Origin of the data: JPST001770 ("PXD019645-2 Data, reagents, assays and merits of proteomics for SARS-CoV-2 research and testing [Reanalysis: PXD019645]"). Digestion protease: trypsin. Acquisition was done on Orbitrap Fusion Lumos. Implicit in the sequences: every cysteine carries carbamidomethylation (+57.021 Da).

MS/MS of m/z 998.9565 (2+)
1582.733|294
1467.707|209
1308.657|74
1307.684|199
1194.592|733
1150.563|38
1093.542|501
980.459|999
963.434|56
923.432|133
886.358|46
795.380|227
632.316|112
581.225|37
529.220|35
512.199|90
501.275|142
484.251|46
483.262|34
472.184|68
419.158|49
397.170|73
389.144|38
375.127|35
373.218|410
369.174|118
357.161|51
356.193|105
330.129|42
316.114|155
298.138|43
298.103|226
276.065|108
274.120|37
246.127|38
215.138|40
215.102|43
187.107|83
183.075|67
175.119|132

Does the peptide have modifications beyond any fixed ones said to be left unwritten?
No modifications to list.

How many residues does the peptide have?
A total of 17 residues.

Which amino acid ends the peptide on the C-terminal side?
Arginine, written R.

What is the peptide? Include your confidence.
EADVDCLTLGQYMQPTR
Confidence in the match: 99%

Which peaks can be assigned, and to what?
y1 +R = 175.119 | y3 +PT = 373.218 | y4 +Q = 501.275 | y5 +M = 632.316 | y6 +Y = 795.380 | y7 +Q = 923.432 | y8 +G = 980.459 | y9 +L = 1093.542 | y10 +T = 1194.592 | y11 +L = 1307.684 | y12 +C = 1467.707 | y13 +D = 1582.733 | b3 +EAD = 316.114 | y3-NH3 = 356.193 | y4-H2O = 483.262 | y4-NH3 = 484.251 | y8-NH3 = 963.434 | b2-H2O = 183.075 | b3-H2O = 298.103 | b4-H2O = 397.170 | b5-H2O = 512.199 | b8-H2O = 886.358 | int DV-CO = 187.107 | int DV = 215.102 | int LT = 215.138 | int CL-CO = 246.127 | int CL = 274.120 | int DC = 276.065 | int DVD = 330.129 | int MQP = 357.161

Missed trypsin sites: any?
There are none.

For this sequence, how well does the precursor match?
A theoretical m/z of 998.9588 puts the error at -2.3 ppm.

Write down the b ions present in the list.
b3.